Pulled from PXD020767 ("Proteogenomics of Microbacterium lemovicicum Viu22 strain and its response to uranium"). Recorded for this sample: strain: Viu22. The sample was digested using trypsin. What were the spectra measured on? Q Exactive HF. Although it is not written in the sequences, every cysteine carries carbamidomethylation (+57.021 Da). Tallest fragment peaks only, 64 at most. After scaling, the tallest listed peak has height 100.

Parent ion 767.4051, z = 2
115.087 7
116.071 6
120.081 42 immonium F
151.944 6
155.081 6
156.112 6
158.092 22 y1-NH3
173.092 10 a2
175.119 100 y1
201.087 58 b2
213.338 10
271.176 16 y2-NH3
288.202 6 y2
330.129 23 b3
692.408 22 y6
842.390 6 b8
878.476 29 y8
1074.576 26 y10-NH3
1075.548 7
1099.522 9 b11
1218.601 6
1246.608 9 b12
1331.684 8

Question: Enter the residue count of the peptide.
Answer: The peptide is 14 residues long.

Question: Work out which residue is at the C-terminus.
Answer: It is arginine (R).

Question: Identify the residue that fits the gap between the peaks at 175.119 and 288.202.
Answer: The gap comes to 113.083. The residue that fits is leucine or isoleucine (L/I), residue mass 113.084.

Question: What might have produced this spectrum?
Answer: AEELGRGESVAFLR 99%

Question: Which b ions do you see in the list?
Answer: b2, b3, b8, b11 and b12.